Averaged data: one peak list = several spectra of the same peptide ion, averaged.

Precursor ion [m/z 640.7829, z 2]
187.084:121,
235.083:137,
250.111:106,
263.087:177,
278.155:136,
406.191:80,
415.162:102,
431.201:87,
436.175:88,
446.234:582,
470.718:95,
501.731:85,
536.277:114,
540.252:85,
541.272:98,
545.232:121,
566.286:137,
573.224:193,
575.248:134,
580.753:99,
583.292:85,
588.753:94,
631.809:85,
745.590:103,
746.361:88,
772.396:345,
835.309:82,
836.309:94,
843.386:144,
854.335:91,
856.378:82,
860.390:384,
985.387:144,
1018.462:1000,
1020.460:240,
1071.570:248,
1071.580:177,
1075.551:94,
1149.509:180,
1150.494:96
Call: MMSANYHPAMK (0.99)
Residues whose order the peaks leave open: S3-A4, P8-A9, M10-K11
Marked peaks:
1018.462 → y9
446.234 → y4
860.390 → y7
1149.509 → y10
263.087 → b2
985.387 → b9-H2O
843.386 → y7-NH3
566.286 → y5-NH3
235.083 → a2
278.155 → y2
575.248 → y10^2+
415.162 → int(NYH)
1150.494 → y10 isotope
436.175 → int(SANY)
746.361 → y6
583.292 → y5
835.309 → b7

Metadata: The sample originates from Zea mays. The data were collected using CID fragmentation.